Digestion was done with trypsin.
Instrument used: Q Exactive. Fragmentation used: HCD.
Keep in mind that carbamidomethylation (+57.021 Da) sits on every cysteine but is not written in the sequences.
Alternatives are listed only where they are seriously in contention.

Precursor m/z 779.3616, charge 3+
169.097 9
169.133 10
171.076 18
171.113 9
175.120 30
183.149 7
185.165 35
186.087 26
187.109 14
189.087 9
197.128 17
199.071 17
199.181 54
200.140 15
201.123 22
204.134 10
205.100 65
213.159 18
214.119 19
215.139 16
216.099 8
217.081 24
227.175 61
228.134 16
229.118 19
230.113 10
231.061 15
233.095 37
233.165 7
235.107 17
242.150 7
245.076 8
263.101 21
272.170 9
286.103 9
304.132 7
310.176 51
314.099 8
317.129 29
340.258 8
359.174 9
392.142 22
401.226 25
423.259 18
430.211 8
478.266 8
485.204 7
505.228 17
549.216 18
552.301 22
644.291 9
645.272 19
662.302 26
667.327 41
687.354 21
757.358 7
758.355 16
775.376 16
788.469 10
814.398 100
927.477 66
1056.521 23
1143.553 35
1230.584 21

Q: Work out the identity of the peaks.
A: 310.18 (y(2)) | 423.26 (y(3)) | 552.30 (y(4)) | 667.33 (y(5)) | 814.40 (y(6)) | 927.48 (y(7)) | 1056.52 (y(8)) | 1143.55 (y(9)) | 1230.58 (y(10)) | 233.10 (b(2)) | 304.13 (b(3)) | 549.22 (b(5)) | 662.30 (b(6)) | 775.38 (b(7)) | 644.29 (b(6)-H2O) | 645.27 (b(6)-NH3) | 758.36 (b(7)-NH3) | 205.10 (a(2)) | 171.08 (internal TS-H2O) | 186.09 (internal AN) | 189.09 (internal TS) | 199.07 (internal DT-H2O) | 199.18 (internal LI-CO) | 201.12 (internal ID-CO) | 217.08 (internal DT) | 227.18 (internal LI) | 229.12 (internal ID) | 231.06 (internal DD) | 235.11 (internal FD-CO) | 245.08 (internal DE) | 263.10 (internal FD) | 317.13 (internal MAN) | 359.17 (internal NML) | 392.14 (internal FDE) | 430.21 (internal ANML) | 505.23 (internal EIFD)

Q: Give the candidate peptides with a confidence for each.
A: TMANMLIDDTSSEIFDELYK (confidence 99%)